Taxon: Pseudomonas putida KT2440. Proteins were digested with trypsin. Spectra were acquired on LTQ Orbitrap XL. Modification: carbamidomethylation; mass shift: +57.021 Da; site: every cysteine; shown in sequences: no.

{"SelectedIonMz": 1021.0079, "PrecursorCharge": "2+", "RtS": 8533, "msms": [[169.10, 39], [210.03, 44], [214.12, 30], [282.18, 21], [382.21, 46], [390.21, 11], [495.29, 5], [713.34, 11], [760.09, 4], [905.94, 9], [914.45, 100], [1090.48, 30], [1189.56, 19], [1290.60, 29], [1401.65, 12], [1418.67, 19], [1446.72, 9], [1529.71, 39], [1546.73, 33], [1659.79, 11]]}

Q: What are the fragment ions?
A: 169.10 -> internal-PA, 214.12 -> b2, 282.18 -> internal-PAI, 382.21 -> b4, 390.21 -> y3, 495.29 -> b5, 713.34 -> y6, 905.94 -> y16-NH3++, 914.45 -> y16++, 1090.48 -> y9, 1189.56 -> y10, 1290.60 -> y11, 1401.65 -> y12-NH3, 1418.67 -> y12, 1529.71 -> y13-NH3, 1546.73 -> y13, 1659.79 -> y14

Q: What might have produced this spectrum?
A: {"VNPAIQQTVTFEHADGWK": "99%"}

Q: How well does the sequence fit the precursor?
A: The expected m/z is 1021.0105, making the error -2.6 ppm.

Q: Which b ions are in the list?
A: b2, b4 and b5.

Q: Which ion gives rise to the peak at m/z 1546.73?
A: m/z 1546.73 is labelled y13, which refers to the last 13 residues (QQTVTFEHADGWK), charge 1+.

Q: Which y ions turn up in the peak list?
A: y3, y6, y9, y10, y11, y12, y13, y14 and y16.